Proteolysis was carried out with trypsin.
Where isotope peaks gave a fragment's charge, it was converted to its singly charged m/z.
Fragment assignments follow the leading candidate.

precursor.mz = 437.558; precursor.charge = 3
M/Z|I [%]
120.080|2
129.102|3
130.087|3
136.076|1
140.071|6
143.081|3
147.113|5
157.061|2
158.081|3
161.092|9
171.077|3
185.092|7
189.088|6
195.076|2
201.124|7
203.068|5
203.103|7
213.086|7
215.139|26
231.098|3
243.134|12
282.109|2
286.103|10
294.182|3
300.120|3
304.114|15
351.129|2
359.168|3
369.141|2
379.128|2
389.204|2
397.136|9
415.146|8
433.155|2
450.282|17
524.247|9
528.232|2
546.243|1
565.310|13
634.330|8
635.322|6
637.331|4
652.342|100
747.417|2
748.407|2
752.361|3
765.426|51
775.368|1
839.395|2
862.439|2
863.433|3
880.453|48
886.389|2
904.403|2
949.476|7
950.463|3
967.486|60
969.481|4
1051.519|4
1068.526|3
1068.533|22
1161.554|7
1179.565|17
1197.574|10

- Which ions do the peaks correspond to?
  {"y1": 147.113, "y2": 294.182, "y3": 450.282, "y4": 565.310, "y5": 652.342, "y6": 765.426, "y7": 880.453, "y8": 967.486, "y9": 1068.533, "y10": 1197.574, "b2": 243.134, "b5": 546.243, "y1-18": 129.102, "y1-17": 130.087, "y5-18": 634.330, "y5-17": 635.322, "y6-18": 747.417, "y6-17": 748.407, "y7-18": 862.439, "y7-17": 863.433, "y8-18": 949.476, "y8-17": 950.463, "y10-18": 1179.565, "b5-18": 528.232, "a2": 215.139, "int TS-28": 161.092, "int TS-18": 171.077, "int TS": 189.088, "int IS": 201.124, "int SD": 203.068, "int ET-28": 203.103, "int ET-18": 213.086, "int ET": 231.098, "int TSD-18": 286.103, "int TSD": 304.114, "int SDR": 359.168, "int ETSD": 433.155, "immonium F": 120.080}

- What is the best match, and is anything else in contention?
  {"IETSDISDRFK": "99%"}

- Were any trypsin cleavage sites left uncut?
  1, located after R9.

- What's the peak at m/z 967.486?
  Peak m/z 967.486 -> y8: the last 8 residues (SDISDRFK), charge 1+.